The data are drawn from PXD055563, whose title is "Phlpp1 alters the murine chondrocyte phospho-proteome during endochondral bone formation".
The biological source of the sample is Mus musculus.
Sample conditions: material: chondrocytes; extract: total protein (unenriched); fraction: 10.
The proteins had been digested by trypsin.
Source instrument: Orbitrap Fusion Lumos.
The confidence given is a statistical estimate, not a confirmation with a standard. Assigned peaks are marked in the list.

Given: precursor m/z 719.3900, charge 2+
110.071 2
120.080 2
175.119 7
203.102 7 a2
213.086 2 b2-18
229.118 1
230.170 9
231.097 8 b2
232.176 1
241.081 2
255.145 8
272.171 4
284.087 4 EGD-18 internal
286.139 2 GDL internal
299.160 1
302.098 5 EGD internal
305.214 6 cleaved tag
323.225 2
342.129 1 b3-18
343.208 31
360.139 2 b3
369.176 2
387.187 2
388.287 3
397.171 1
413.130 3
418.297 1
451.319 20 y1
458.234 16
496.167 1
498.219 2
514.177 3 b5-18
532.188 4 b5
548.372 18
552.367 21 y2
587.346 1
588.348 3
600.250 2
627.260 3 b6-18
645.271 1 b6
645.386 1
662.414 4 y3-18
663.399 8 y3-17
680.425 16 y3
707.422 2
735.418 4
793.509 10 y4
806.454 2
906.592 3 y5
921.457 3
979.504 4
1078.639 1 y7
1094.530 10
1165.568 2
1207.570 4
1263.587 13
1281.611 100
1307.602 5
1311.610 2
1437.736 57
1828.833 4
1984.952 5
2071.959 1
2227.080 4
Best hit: TEEGDLLQTK(+304.21)
Certainty: 99%
PTMs: a TMTpro tag on K10; Formula: C55[13C]7H105N13[15N]2O23; Monoisotopic mass: 1436.7683 Da; Precursor mass error: -2.0 ppm; Backbone bonds with an ion: 7 of 9; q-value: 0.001; Protein's organism: Mus musculus; Precursor neutral mass: 1436.765 Da